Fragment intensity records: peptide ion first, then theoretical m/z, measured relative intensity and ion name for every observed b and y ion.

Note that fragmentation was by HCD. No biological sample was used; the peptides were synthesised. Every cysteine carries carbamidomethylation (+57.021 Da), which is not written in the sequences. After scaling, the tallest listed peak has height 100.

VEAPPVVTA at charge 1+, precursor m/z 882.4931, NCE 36
191.103	6	y2
229.118	27	b2
290.171	7	y3
300.155	11	b3
486.292	17	y5
583.345	100	y6
593.329	8	b6
692.398	4	b7

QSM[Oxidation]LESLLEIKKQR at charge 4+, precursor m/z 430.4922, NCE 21
216.098	1	b2
305.531	5	y7+++
336.729	5	y5++
343.226	4	y8+++
363.133	10	b3
372.236	8	y9+++
401.251	15	y6++
457.793	61	y7++
476.217	20	b4
514.335	20	y8++
557.851	100	y9++
559.367	4	y4
605.260	3	b5
622.372	9	y10++
672.452	1	y5
678.914	2	y11++
692.292	4	b6

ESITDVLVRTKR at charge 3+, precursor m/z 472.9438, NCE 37
175.119	33	y1
217.082	13	b2
280.685	2	y4++
303.214	2	y2
330.166	2	b3
330.219	4	y5++
386.761	13	y6++
404.262	4	y3
436.295	75	y7++
493.809	48	y8++
544.333	100	y9++
600.875	16	y10++
644.391	8	y11++

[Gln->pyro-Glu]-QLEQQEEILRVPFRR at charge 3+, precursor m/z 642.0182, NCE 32
175.119	82	y1
225.123	32	b2
288.174	13	y4++
337.708	10	y5++
354.166	38	b3
415.759	14	y6++
472.301	14	y7++
482.225	9	b4
528.843	37	y8++
575.341	18	y4
593.364	53	y9++
610.283	13	b5
657.886	81	y10++
721.915	100	y11++
739.326	10	b6
785.944	39	y12++
850.466	17	y13++
875.468	8	b14++

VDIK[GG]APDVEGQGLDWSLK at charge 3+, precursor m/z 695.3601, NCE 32
147.113	12	y1
215.103	25	b2
260.197	13	y2
328.187	8	b3
347.229	25	y3
533.308	36	y4
570.325	14	b4
641.362	23	b5
648.335	34	y5
722.359	17	y13++
738.414	6	b6
761.419	16	y6
818.441	100	y7
853.441	15	b7
935.489	4	y16++
946.499	13	y8
952.510	16	b8
1003.521	77	y9
1132.563	39	y10
1231.632	7	y11
1346.659	7	y12
1443.711	27	y13
1514.749	9	y14

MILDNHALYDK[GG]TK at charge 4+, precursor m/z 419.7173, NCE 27
147.113	14	y1
245.132	35	b2
245.653	4	y3++
248.160	36	y2
358.216	3	b3
362.676	5	b6++
384.698	6	y5++
477.912	6	y11+++
490.298	25	y3
536.268	4	b9++
545.288	21	y8++
602.309	21	y9++
605.325	44	y4
659.823	100	y10++
716.365	58	y11++
768.389	37	y5
795.382	5	b7
881.473	17	y6
952.510	18	y7

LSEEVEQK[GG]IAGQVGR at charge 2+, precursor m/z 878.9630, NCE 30
175.119	8	y1
201.123	10	b2
232.140	34	y2
330.166	11	b3
331.209	24	y3
459.209	32	b4
459.267	8	y4
516.289	71	y5
535.807	4	y9++
558.277	17	b5
587.326	100	y6
600.328	6	y10++
649.862	12	y11++
687.320	8	b6
700.410	77	y7
778.905	8	y13++
815.378	11	b7
822.421	24	y14++
942.548	54	y8
1057.516	15	b8
1070.607	52	y9
1170.600	12	b9
1199.649	95	y10
1241.637	9	b10
1298.718	30	y11
1427.760	8	y12
1556.803	4	y13

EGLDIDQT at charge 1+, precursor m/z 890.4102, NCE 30
187.071	18	b2
248.124	12	y2
300.155	16	b3
363.151	10	y3
415.182	100	b4
476.235	3	y4
528.266	18	b5
643.293	15	b6

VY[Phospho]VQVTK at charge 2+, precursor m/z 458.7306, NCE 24
147.113	24	y1
248.160	35	y2
343.105	78	b2
347.229	18	y3
442.174	20	b3
475.287	20	y4
570.232	37	b4
574.356	100	y5
669.301	19	b5
770.348	6	b6
817.386	96	y6

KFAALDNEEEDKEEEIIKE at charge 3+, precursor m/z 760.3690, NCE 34
148.060	9	y1
276.155	100	y2
347.208	9	b3
389.239	15	y3
418.245	9	b4
502.324	3	y4
531.329	12	b5
646.356	9	b6
760.399	18	b7
824.870	6	b14++
945.934	6	b16++
1002.468	6	y17++
1018.484	3	b9
1147.527	3	b10
1262.554	6	b11

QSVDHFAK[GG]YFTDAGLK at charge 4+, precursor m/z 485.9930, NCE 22
147.113	15	y1
159.113	2	y3++
194.631	4	y4++
216.098	3	b2
252.145	4	y5++
260.197	3	y2
284.130	2	b5++
302.669	14	y6++
317.218	18	y3
376.203	8	y7++
388.255	34	y4
446.547	11	b10+++
457.735	14	y8++
480.230	8	b11+++
503.282	72	y5
518.572	3	b12+++
542.935	11	y13+++
567.252	3	b5
575.958	12	y14+++
578.803	11	y9++
604.330	100	y6
604.969	13	y15+++
614.322	11	y10++
669.317	3	b10++
687.856	7	y11++
751.398	33	y7
785.358	9	b7
914.462	16	y8

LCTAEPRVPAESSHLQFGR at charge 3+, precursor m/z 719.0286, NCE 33
175.119	6	y1
274.122	20	b2
375.170	3	b3
379.209	16	y3
422.725	4	y7++
466.241	5	y8++
507.267	14	y4
566.281	2	y10++
614.807	2	y11++
620.352	17	y5
757.410	7	y6
790.918	61	y14++
824.909	2	b15++
844.442	6	y7
855.440	9	y15++
890.958	27	y16++
927.472	2	b8
931.474	6	y8
941.482	100	y17++
1021.497	30	y18++
1095.562	1	b10
1131.554	2	y10
1224.604	3	b11
1228.607	6	y11
1398.668	4	b13

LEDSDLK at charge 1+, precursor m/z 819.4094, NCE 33
147.113	38	y1
243.134	75	b2
260.197	100	y2
358.161	45	b3
375.224	28	y3
445.193	13	b4
462.256	60	y4
560.220	93	b5
577.283	56	y5
673.304	8	b6
706.325	20	y6

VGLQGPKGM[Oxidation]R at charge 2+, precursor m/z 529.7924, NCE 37
157.097	28	b2
175.119	45	y1
270.181	40	b3
331.176	13	y6++
379.176	23	y3
395.205	21	y7++
398.240	13	b4
451.747	21	y8++
455.261	6	b5
480.258	64	y9++
507.271	6	y4
604.324	34	y5
661.345	100	y6
789.404	30	y7
884.466	4	b9
902.488	9	y8
959.509	6	y9